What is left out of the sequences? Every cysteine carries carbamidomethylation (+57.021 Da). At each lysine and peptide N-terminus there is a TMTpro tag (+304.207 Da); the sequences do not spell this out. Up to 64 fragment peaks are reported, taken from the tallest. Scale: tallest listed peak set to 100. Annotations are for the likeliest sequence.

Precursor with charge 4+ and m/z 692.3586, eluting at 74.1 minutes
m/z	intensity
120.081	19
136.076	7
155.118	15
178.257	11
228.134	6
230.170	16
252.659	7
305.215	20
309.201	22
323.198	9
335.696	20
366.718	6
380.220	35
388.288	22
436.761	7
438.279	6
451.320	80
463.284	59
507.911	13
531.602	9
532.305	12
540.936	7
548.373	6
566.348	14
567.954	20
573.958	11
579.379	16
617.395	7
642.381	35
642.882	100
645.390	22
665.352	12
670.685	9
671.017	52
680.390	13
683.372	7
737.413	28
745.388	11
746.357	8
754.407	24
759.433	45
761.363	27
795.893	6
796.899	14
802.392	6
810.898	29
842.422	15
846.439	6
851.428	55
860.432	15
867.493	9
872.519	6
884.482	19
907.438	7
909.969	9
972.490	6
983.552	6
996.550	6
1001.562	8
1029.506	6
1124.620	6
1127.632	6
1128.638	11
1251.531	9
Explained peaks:
- y1, 451.32
- y2, 566.35
- y3, 680.39
- y4, 737.41
- y5, 884.48
- y6, 983.55
- y13++, 851.43
- y15++, 972.49
- y16++, 1029.51
- y13-H2O++, 842.42
- y14-NH3++, 907.44
- b3-CH4SO, 532.31
- b4-CH4SO, 645.39
- b5-CH4SO, 759.43
- b6-CH4SO, 872.52
- b7-CH4SO, 1001.56
- F immonium, 120.08
- cleaved tag, 305.22
Matches:
1) GM(ox)SLNLEPDNVGVVVFGNDK with a potassium ion in place of a proton (+37.956 Da) (unlocalised) (0.40)
Precursor neutral mass: 2765.405 Da

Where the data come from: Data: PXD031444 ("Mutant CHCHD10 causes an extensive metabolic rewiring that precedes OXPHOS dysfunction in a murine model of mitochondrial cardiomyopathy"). Source organism: Mus musculus. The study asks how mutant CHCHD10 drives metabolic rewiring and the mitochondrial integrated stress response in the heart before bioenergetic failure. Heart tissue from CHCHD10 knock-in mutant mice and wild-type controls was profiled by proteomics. Sample conditions: material: heart. Digestion enzyme: trypsin. Acquisition: HCD on Orbitrap Fusion Lumos.